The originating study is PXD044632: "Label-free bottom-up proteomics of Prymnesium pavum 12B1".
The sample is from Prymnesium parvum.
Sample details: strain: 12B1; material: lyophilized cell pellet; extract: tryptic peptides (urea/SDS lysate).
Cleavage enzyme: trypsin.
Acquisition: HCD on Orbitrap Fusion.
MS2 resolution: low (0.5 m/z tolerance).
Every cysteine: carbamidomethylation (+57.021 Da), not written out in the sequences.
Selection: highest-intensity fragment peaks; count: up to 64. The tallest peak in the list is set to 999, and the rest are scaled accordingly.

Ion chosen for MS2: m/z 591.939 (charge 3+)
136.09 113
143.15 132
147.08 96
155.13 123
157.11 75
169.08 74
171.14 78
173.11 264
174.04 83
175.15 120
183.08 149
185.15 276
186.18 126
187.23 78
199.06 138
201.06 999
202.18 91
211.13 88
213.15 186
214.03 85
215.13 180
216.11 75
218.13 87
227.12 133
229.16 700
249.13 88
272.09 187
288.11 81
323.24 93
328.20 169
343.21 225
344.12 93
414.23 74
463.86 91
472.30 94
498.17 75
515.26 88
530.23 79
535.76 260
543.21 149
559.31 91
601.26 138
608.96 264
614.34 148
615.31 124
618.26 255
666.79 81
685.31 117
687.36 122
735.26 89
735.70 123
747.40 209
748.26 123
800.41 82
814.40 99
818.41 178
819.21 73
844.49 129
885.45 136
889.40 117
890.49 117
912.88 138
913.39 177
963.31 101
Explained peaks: 147.08: y1 +K, 218.13: y2 +A, 618.26: y6, 747.40: y7 +E, 818.41: y8 +A, 889.40: y9 +A, 687.36: y15++, 201.06: b2 +AE, 272.09: b3 +A, 472.30: b5 +EA, 543.21: b6 +A, 685.31: b8 +AA, 885.45: b10 +EA, 530.23: y5-NH3, 601.26: y6-NH3, 800.41: y8-H2O, 183.08: b2-H2O, 173.11: a2, 515.26: a6, 614.34: b7 or b14++, 814.40: b9 or b18++, 748.26: y7 M+1, 819.21: y8 M+1
Interpretation: AEAEAAAAEAAAEAEEAAK
Posterior probability: 99%
Close rivals: -
Mods: none
Monoisotopic mass: 1772.8065 Da
Share of listed intensity explained: 41%
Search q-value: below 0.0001
Protein's organism: Prymnesium parvum
Precursor neutral mass: 1772.795 Da